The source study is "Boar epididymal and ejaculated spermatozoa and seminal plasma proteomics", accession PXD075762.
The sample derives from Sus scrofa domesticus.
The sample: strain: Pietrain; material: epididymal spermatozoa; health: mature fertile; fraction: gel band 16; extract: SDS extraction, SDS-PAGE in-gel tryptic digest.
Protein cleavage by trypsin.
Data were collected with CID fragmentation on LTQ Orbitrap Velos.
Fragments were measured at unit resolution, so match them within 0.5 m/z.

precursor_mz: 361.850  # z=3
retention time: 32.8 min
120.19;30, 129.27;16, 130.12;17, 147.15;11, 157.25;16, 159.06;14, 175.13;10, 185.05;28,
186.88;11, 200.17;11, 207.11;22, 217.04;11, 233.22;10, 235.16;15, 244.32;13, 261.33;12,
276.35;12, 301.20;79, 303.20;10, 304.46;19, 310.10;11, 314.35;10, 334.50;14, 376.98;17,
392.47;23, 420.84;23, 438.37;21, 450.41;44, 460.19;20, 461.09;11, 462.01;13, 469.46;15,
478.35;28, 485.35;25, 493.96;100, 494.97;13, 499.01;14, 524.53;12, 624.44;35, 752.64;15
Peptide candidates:
  PSFQWHGPK, confident
Monoisotopic mass: 1082.5298 Da
Cleavages seen: 8 of 8
Source protein: Zona pellucida-binding protein 1 (ZPBP, Q29108)
Location: 98-106
Organism: Sus scrofa
Observed mass: 1082.528 Da
Peptide ends: one end was not made by the enzyme
Ion assignments: 120.19 F immonium, 129.27 y1-H2O, 147.15 y1, 157.25 a2, 159.06 W immonium, 185.05 b2, 244.32 y2, 301.20 y3, 314.35 b3-H2O, 376.98 y6++, 392.47 b6++, 420.84 b7++, 438.37 y4, 450.41 y7++, 469.46 b8++, 493.96 y8++, 624.44 y5, 752.64 y6